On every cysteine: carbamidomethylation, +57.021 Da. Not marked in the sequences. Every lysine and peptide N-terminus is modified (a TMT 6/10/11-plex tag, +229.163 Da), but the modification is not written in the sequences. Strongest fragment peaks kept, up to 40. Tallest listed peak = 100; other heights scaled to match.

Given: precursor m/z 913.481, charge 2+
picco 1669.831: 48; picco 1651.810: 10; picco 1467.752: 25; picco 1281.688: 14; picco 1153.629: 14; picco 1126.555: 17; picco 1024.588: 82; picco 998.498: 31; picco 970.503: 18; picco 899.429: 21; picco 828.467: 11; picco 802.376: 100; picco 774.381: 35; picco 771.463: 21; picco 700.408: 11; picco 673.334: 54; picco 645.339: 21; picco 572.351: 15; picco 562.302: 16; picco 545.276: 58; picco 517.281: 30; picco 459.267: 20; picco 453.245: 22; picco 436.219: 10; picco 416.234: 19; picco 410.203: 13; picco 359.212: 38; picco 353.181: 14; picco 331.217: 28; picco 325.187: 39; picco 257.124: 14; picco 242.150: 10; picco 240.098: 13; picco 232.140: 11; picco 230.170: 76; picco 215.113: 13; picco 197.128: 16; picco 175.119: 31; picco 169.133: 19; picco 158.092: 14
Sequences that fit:
1. EGEQEPVQQLGAVGR: 0.99
PTMs: only the fixed ones | Elemental formula: C74[13C]4H129N22[15N]O27 | Matched intensity: 86% | Source protein: Immunoglobulin superfamily member 1 (IGSF1, Q8N6C5) | Protein positions: 717-731 | Residues the ladder does not order: G11-V13
Fragment annotation:
  158.092 y1-NH3
  169.133 int PV-CO
  175.119 y1
  197.128 int PV
  215.113 y2-NH3
  230.170 whole tag
  232.140 y2
  242.150 int QL
  257.124 int QQ
  325.187 int PVQ
  331.217 a1
  359.212 b1
  416.234 b2
  453.245 int PVQQ
  459.267 y5
  517.281 a3
  545.276 b3
  572.351 y6
  645.339 a4
  673.334 b4
  700.408 y7
  774.381 a5
  802.376 b5
  828.467 y8
  899.429 b6
  970.503 a7
  998.498 b7
  1024.588 y10
  1126.555 b8
  1153.629 y11
  1281.688 y12
  1467.752 y14

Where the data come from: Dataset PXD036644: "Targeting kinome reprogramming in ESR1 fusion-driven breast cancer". The study's record names Homo sapiens and Mus musculus. The study profiles proteome, phosphoproteome and enriched kinome of estrogen receptor-positive breast cancer patient-derived xenograft tumors, including ESR1 fusion-driven models, to find kinase reprogramming that could be targeted. Tumors were compared in multiplexed TMT experiments with deep fractionation and by targeted kinobead assays. Sample conditions: material: patient-derived xenograft tumor; clinical group: ER-positive breast cancer; fraction: 05. Digestion was done with trypsin. Mass spectrometer: LTQ Orbitrap. Fragmentation method: HCD.